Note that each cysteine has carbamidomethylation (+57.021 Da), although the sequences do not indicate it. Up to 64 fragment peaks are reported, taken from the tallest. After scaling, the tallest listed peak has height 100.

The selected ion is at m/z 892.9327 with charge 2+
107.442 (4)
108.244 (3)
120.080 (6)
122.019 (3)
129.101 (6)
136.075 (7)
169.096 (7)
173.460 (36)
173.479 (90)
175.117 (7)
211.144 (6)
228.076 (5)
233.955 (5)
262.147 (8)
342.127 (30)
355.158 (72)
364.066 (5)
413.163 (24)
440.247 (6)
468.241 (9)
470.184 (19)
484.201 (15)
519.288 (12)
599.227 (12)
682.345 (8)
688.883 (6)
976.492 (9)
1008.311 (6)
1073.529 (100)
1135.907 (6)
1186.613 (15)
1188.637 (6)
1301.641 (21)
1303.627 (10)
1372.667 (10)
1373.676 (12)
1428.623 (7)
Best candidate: [+42.0106]-SDPAADLPFFYGSISR
Chance of being right: 99%
Modified residues: acetylation on the N-terminus | Elemental formula: C82H117N19O26 | Theoretical neutral mass: 1783.8417 Da | Precursor mass error: +5.1 ppm | Matched intensity: 63% | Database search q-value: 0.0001 | Neutral mass: 1783.851 Da | Residues the ladder does not order: S1-P3, G12-I14
Explained peaks: 1073.529: y9; 355.158: int(DPAA); 342.127: b3; 413.163: b4; 1301.641: y11; 1186.613: y10; 484.201: b5; 599.227: b6; 519.288: y5; 1373.676: y12+i; 1372.667: y12; 976.492: y8; 468.241: int(PAADL); 682.345: y6; 262.147: y2; 169.096: int(PA); 175.117: y1; 136.075: imm(Y); 120.080: imm(F); 211.144: int(LP)

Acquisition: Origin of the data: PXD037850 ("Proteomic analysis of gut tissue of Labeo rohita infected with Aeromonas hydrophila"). The sample comes from Labeo rohita. The sample: material: intestine tissue; treatment: vehicle (PBS injection); time: 48 hours post infection. Peptides were generated by digestion with trypsin. The measurements used Orbitrap Fusion as the mass spectrometer and HCD for fragmentation.